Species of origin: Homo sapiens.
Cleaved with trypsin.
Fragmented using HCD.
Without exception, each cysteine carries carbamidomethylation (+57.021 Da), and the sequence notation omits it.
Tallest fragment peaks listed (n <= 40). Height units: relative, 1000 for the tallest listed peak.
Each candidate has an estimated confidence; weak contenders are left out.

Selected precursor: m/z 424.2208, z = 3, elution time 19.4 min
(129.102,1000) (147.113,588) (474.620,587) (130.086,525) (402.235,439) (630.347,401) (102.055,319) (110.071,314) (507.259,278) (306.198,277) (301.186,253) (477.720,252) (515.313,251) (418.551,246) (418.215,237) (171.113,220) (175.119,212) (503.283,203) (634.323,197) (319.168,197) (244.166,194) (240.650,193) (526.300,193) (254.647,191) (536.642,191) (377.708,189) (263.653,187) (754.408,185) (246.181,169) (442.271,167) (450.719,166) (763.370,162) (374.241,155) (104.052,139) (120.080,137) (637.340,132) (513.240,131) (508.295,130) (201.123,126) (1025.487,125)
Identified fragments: y1 147.113, y2 246.181, y4 374.241, y5 503.283, y6 634.323, y7 763.370, y8²⁺ 450.719, y9²⁺ 507.259, b4 508.295, b4²⁺ 254.647, b5 637.340, b5²⁺ 319.168, b8²⁺ 477.720, b9 1025.487, b9²⁺ 513.240, y1-H2O 129.102, y1-NH3 130.086, a1 102.055, precursor-H2O³⁺ 418.215, precursor-NH3³⁺ 418.551, internal-AV 171.113, immonium M 104.052, immonium H 110.071
Hits:
1. [Acetyl]-SKLHEMEGAVK (very strong, 99%)
Modified residues: acetylation on the N-terminus | Elemental formula: C54H91N15O18S | Explained intensity: 59% | Cleavages seen: 9 of 10 | Source protein: Myosin-11 (MYH11, P35749) | Location: 1799-1809